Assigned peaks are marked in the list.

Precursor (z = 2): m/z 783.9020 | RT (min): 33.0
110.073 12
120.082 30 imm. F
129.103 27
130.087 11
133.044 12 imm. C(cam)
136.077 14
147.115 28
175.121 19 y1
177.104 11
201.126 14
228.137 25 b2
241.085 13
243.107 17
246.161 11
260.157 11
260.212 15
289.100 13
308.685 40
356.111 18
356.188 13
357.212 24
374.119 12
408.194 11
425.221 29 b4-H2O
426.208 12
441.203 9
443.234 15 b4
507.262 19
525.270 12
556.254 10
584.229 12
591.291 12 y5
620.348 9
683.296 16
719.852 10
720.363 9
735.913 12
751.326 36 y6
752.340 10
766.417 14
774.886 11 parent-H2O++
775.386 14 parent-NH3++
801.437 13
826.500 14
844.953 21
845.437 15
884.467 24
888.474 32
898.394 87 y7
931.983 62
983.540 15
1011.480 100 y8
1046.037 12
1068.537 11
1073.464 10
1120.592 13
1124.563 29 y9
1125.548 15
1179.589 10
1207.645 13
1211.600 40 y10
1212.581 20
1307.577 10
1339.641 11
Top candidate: INQSIIFC(cam)NSSQR
Confidence in the match: secure
Modifications: carbamidomethylation on C8
Theoretical neutral mass: 1565.7620 Da
Mass error: +17.5 ppm
Intensity explained: 37%
Cleavages seen: 8 of 12
From protein: Probable ATP-dependent RNA helicase DDX6 (DDX6, P26196)
Neutral mass: 1565.789 Da
Peptide ends: one end was not made by the enzyme
Order taken from the database: I1-N2, N9-Q12

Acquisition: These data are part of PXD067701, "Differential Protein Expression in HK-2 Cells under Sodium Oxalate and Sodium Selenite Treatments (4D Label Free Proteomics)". This one is from Homo sapiens. Experimental condition: strain: HK-2; material: cells. Enzyme: trypsin. Instrument used: Q Exactive. Fragmentation used: HCD.